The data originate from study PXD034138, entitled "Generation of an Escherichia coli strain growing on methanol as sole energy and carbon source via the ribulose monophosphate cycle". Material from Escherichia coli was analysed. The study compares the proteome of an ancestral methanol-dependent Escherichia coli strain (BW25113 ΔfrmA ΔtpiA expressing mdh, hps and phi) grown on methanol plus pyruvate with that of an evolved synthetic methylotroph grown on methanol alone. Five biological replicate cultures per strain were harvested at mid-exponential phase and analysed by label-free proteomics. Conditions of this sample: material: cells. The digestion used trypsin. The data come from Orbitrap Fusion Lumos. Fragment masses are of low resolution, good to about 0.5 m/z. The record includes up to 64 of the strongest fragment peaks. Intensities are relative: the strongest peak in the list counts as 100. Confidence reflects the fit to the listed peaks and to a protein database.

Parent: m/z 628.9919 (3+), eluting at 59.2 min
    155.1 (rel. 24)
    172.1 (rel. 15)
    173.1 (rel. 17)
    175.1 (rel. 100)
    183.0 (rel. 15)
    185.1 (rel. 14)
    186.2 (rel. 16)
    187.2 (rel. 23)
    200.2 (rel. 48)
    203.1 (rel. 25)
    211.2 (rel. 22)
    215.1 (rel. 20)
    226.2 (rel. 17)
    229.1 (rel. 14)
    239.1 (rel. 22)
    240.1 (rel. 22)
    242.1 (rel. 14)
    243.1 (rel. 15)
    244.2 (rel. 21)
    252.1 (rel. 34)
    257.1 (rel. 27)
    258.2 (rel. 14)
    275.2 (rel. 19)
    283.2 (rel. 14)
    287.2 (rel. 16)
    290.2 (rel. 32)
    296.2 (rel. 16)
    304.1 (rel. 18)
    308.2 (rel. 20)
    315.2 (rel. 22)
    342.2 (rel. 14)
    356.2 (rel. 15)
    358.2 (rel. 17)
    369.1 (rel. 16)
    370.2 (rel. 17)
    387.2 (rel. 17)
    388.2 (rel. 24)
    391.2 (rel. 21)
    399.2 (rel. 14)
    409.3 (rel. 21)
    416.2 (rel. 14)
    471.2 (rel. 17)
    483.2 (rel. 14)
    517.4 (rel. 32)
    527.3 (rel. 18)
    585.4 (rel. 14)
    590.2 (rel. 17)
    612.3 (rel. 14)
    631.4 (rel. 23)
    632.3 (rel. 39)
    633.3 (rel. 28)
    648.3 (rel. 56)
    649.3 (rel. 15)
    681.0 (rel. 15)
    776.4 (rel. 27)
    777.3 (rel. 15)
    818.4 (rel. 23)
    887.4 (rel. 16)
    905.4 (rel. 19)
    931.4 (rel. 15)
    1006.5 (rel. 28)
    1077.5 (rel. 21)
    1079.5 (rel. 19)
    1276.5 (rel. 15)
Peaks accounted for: {"175.1": "y1", "388.2": "y3", "517.4": "y4", "648.3": "y5", "776.4": "y6", "905.4": "y7", "1006.5": "y8", "1077.5": "y9", "1276.5": "y11", "308.2": "b3", "409.3": "b4", "257.1": "y2-NH3", "370.2": "y3-H2O", "887.4": "y7-H2O", "290.2": "b3-H2O", "391.2": "b4-H2O", "649.3": "y5+i", "777.3": "y6+i"}
First choice: GIHTLSAQATEKMENVR
Reliability: almost certain, 99%
Molecular formula: C78H133N25O27S; Calculated monoisotopic mass: 1883.9523 Da; Precursor mass error: +0.8 ppm; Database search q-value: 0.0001; From protein: Cysteine desulfurase (sufS, Q7ADI4); Protein positions: 57-73; Organism: Escherichia coli; Neutral mass: 1883.954 Da; Order not shown by the fragments: G1-H3, L5-S6, A7-Q8, N15-V16